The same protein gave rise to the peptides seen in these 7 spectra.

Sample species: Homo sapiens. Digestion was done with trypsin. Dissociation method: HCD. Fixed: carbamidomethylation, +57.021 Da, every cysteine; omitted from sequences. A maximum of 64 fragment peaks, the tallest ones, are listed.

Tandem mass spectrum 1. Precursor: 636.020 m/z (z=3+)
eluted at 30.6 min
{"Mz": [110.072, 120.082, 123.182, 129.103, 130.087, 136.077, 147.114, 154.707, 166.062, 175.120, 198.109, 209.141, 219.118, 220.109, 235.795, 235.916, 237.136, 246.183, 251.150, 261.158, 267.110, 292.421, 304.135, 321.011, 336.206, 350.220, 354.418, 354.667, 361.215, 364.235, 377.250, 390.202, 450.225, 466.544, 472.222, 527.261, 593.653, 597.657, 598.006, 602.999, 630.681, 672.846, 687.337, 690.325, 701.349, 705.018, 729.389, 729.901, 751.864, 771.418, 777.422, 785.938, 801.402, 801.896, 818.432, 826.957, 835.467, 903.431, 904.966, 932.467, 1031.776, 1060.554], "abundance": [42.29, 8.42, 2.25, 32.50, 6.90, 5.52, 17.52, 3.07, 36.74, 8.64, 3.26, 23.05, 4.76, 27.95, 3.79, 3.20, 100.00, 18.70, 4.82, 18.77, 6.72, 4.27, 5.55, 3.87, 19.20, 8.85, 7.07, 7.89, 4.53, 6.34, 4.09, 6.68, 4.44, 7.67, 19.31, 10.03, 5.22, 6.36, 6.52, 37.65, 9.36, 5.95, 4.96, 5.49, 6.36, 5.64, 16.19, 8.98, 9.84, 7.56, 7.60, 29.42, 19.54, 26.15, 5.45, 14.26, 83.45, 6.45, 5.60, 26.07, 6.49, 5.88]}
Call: VHVILHFKNKYHENK
Est. probability: 99%
Peak identities: 110.072 is imm H, 120.082 is imm F, 129.103 is y1-H2O+, 130.087 is y1-NH3+, 136.077 is imm Y, 147.114 is y1+, 209.141 is a2+, 237.136 is b2+, 251.150 is LH internal, 261.158 is y2+, 267.110 is HE internal, 336.206 is b3+, 350.220 is b6++, 364.235 is ILH internal, 390.202 is y3+, 527.261 is y4+, 602.999 is y14+++, 672.846 is y10++, 690.325 is y5+, 729.389 is y11++, 777.422 is y12-NH3++, 785.938 is y12++, 801.402 is y6-NH3+, 818.432 is y6+, 826.957 is y13-NH3++, 835.467 is y13++, 932.467 is y7+, 1060.554 is y8+

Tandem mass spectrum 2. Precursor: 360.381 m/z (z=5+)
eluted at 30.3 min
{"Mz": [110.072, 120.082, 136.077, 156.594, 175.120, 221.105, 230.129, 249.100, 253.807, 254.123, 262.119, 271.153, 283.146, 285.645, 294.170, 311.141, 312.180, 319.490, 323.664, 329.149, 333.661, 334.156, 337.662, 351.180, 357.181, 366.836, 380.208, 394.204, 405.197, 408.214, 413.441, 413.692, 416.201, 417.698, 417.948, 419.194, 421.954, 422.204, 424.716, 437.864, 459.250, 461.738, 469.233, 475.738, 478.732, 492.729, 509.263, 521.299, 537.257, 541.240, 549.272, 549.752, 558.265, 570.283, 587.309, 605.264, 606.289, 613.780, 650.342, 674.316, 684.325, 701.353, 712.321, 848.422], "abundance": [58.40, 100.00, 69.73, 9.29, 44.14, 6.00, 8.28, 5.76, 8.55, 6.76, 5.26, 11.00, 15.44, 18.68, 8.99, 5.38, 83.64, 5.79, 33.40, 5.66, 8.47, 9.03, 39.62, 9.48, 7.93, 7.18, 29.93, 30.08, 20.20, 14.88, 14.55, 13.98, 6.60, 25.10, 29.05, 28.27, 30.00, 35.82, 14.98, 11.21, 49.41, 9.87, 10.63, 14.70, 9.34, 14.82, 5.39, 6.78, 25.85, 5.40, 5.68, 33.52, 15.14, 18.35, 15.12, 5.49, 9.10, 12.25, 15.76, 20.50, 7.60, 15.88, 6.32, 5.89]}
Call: INRHEHYFNQFHR
Est. probability: 99%
Peak identities: 110.072 is imm H, 120.082 is imm F, 136.077 is imm Y, 156.594 is y2++, 175.120 is y1+, 230.129 is y3++, 262.119 is FN internal, 271.153 is NR internal, 283.146 is YF-CO internal, 285.645 is y4-NH3++, 294.170 is y2-H2O+, 311.141 is YF internal, 312.180 is y2+, 351.180 is y5++, 394.204 is b6++, 408.214 is NRH internal, 416.201 is y6-NH3++, 424.716 is y6++, 459.250 is y3+, 475.738 is b7++, 521.299 is b4+, 537.257 is NRHE internal, 549.272 is b8++, 570.283 is y4-NH3+, 587.309 is y4+, 606.289 is b9++, 650.342 is b5+, 684.325 is y5-NH3+, 701.353 is y5+, 848.422 is y6+

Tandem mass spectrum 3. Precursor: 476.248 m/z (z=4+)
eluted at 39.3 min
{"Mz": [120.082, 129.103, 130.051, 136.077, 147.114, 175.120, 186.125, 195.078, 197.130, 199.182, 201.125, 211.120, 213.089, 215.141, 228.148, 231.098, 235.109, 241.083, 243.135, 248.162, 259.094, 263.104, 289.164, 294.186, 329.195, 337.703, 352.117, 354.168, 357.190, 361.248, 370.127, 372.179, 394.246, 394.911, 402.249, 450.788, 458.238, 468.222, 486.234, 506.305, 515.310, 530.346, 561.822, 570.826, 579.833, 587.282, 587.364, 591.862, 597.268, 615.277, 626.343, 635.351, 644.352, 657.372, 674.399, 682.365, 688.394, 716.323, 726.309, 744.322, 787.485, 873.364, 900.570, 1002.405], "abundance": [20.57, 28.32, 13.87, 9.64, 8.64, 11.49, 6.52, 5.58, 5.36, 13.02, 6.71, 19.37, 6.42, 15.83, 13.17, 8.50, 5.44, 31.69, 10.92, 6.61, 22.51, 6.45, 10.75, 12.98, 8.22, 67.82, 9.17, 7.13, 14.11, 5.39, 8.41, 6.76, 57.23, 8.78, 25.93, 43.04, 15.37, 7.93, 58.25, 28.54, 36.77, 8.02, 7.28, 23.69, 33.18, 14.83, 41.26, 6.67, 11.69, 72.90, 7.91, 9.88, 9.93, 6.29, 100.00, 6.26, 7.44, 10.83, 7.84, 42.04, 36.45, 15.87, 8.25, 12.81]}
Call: AREEEEEELLSGKINR
Est. probability: 99%
Peak identities: 175.120 is y1+, 186.125 is GK internal, 201.125 is LS internal, 211.120 is b2-NH3+, 215.141 is EL-CO internal, 228.148 is b2+, 231.098 is EE-CO internal, 235.109 is b4-NH3++, 241.083 is EE-H2O internal, 243.135 is EL internal, 259.094 is EE internal, 289.164 is y2+, 294.186 is y5++, 329.195 is a3+, 337.703 is y6++, 354.168 is EEL-H2O internal, 357.190 is b3+, 372.179 is EEL internal, 394.246 is y7++, 402.249 is y3+, 450.788 is y8++, 458.238 is a4+, 468.222 is b4-H2O+, 486.234 is b4+, 506.305 is y9-H2O++, 515.310 is y9++, 530.346 is y4+, 570.826 is y10-H2O++, 579.833 is y10++, 587.282 is a5+, 587.364 is y5+, 597.268 is b5-H2O+, 615.277 is b5+, 635.351 is y11-H2O++, 644.352 is y11++, 657.372 is y6-NH3+, 674.399 is y6+, 716.323 is a6+, 726.309 is b6-H2O+, 744.322 is b6+, 787.485 is y7+, 873.364 is b7+, 900.570 is y8+, 1002.405 is b8+

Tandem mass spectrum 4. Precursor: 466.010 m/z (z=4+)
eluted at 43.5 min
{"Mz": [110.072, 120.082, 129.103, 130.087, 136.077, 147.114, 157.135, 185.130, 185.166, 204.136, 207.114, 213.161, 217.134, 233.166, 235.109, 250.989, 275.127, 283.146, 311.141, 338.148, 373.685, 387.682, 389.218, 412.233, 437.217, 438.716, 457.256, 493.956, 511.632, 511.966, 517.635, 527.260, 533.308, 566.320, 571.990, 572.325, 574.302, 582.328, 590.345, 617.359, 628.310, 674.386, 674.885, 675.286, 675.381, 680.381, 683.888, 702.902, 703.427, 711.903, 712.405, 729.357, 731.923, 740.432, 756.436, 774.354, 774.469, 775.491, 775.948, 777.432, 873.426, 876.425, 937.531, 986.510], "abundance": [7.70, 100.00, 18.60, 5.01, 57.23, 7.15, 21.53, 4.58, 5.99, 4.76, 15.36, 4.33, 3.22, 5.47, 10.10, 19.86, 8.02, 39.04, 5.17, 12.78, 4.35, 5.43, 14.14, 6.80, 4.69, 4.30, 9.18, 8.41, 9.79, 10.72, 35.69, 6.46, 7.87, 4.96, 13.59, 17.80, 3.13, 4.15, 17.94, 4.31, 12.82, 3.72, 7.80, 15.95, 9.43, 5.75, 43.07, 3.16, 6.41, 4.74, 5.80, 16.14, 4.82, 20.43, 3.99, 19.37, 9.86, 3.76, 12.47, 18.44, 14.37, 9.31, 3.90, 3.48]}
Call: FYAISARFKPFSNKGK
Est. probability: 99%
Peak identities: 120.082 is imm F, 129.103 is y1-H2O+, 130.087 is y1-NH3+, 136.077 is imm Y, 147.114 is y1+, 157.135 is AI-CO internal, 185.130 is AI internal, 204.136 is y2+, 207.114 is YA-CO internal, 235.109 is YA internal, 283.146 is a2+, 311.141 is b2+, 389.218 is y7++, 493.956 is y13+++, 517.635 is y14+++, 533.308 is y5+, 571.990 is y15+++, 572.325 is y15+++ M+1, 574.302 is PFSNK internal, 582.328 is b10-H2O++, 674.885 is y12-H2O++, 675.381 is y12-NH3++, 680.381 is y6+, 683.888 is y12++, 731.923 is y13-NH3++, 740.432 is y13++, 775.948 is y14++, 777.432 is y7+

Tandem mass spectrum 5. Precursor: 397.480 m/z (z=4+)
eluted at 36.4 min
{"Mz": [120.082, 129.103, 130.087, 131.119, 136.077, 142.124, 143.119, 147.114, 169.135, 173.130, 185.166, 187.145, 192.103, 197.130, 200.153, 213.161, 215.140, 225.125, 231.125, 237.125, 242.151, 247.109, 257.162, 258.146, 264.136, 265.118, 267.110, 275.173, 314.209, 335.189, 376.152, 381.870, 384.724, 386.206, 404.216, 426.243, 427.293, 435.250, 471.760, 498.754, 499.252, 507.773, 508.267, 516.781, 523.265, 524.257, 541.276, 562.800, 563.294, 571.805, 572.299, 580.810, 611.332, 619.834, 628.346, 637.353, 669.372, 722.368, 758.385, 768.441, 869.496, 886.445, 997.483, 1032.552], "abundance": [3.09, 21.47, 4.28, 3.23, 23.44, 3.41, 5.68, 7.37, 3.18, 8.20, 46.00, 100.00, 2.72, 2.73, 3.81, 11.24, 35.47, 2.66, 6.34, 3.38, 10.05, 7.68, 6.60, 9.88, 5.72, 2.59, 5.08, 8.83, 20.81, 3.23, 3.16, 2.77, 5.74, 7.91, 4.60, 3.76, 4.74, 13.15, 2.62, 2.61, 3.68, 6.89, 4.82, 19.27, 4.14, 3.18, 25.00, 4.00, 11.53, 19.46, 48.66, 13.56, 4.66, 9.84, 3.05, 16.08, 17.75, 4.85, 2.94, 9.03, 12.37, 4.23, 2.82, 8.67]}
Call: TLVIQYTVKHEQK
Est. probability: 99%
Peak identities: 129.103 is y1-H2O+, 130.087 is y1-NH3+, 136.077 is imm Y, 147.114 is y1+, 185.166 is LV-CO internal, 187.145 is a2+, 197.130 is b2-H2O+, 213.161 is LV internal, 215.140 is b2+, 237.125 is YT-CO internal, 242.151 is IQ internal, 247.109 is YT-H2O internal, 257.162 is y2-H2O+, 258.146 is y2-NH3+, 265.118 is YT internal, 267.110 is HE internal, 275.173 is y2+, 314.209 is b3+, 335.189 is y5++, 384.724 is y6++, 386.206 is y3-H2O+, 404.216 is y3+, 426.243 is y7-H2O++, 427.293 is b4+, 435.250 is y7++, 507.773 is y8-H2O++, 508.267 is y8-NH3++, 516.781 is y8++, 523.265 is y4-H2O+, 541.276 is y4+, 571.805 is y9-H2O++, 572.299 is y9-NH3++, 580.810 is y9++, 628.346 is y10-H2O++, 637.353 is y10++, 669.372 is y5+, 768.441 is y6+, 869.496 is y7+, 1032.552 is y8+

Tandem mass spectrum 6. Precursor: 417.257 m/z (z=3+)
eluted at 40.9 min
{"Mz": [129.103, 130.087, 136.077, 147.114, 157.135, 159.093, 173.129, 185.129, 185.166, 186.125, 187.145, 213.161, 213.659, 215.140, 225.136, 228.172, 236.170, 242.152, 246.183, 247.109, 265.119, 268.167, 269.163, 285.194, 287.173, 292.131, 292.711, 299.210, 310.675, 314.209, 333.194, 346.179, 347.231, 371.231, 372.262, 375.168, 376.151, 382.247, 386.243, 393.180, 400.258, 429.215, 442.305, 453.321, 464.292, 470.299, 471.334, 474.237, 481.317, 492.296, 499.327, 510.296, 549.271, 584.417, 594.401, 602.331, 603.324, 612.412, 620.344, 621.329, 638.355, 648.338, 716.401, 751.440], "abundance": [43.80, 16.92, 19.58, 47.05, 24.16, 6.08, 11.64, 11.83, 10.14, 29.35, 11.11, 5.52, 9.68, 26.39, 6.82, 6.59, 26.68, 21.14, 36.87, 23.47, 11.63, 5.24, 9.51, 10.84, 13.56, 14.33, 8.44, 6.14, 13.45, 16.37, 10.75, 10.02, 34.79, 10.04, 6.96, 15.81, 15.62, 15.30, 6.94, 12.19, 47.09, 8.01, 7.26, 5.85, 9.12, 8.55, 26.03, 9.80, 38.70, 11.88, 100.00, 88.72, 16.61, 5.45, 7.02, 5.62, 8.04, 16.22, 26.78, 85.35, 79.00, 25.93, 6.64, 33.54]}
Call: GKTLVIQYTVK
Est. probability: 99%
Peak identities: 129.103 is y1-H2O+, 130.087 is y1-NH3+, 136.077 is imm Y, 147.114 is y1+, 185.166 is LV-CO internal, 186.125 is b2+, 187.145 is TL-CO internal, 213.161 is LV internal, 215.140 is TL internal, 228.172 is y2-H2O+, 242.152 is IQ internal, 246.183 is y2+, 247.109 is YT-H2O internal, 265.119 is YT internal, 269.163 is b3-H2O+, 287.173 is b3+, 292.131 is QY internal, 310.675 is y5-H2O++, 314.209 is TLV internal, 347.231 is y3+, 372.262 is a4+, 375.168 is QYT-H2O internal, 382.247 is b4-H2O+, 393.180 is QYT internal, 400.258 is b4+, 442.305 is KTLV internal, 471.334 is a5+, 481.317 is b5-H2O+, 499.327 is b5+, 510.296 is y4+, 584.417 is a6+, 594.401 is b6-H2O+, 612.412 is b6+, 620.344 is y5-H2O+, 621.329 is y5-NH3+, 638.355 is y5+, 751.440 is y6+

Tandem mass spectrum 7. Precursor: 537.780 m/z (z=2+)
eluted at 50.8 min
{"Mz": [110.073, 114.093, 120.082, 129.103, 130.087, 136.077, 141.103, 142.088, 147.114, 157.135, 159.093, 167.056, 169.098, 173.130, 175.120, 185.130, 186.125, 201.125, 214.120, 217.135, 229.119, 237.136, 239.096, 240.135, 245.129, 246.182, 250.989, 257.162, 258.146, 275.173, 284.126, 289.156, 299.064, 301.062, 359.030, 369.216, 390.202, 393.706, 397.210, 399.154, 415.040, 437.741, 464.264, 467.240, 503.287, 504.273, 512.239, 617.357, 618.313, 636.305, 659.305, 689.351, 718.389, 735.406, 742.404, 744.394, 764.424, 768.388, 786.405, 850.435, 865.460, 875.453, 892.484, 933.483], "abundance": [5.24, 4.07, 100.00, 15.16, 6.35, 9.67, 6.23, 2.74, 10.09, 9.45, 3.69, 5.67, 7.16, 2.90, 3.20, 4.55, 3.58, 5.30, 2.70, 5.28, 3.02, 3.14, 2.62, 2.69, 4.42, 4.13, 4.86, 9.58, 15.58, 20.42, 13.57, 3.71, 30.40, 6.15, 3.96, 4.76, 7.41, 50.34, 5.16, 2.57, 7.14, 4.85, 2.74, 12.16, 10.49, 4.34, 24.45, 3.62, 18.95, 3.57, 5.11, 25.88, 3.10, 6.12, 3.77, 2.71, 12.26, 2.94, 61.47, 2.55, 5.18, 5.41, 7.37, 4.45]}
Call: (ac)-VFPADIDQK
Est. probability: 99%
Peak identities: 114.093 is a1+, 120.082 is imm F, 129.103 is y1-H2O+, 130.087 is y1-NH3+, 141.103 is PA-CO internal, 142.088 is b1+, 147.114 is y1+, 169.098 is PA internal, 201.125 is DI-CO internal, 217.135 is FP-CO internal, 229.119 is DI internal, 245.129 is FP internal, 257.162 is y2-H2O+, 258.146 is y2-NH3+, 275.173 is y2+, 284.126 is PAD internal, 289.156 is b2+, 390.202 is y3+, 393.706 is y7++, 397.210 is PADI internal, 467.240 is y8++, 503.287 is y4+, 512.239 is PADID internal, 618.313 is y5+, 689.351 is y6+, 768.388 is y7-H2O+, 786.405 is y7+, 933.483 is y8+

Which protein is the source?
Calreticulin-3 (CALR3, Q96L12).

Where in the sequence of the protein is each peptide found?
FYAISARFKPFSNKGK (74-89), GKTLVIQYTVK (88-98), TLVIQYTVKHEQK (90-102), VFPADIDQK (112-120), VHVILHFKNKYHENK (144-158), AREEEEEELLSGKINR (355-370), INRHEHYFNQFHR (368-380).

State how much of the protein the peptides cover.
21%, that is 79 of 384 residues.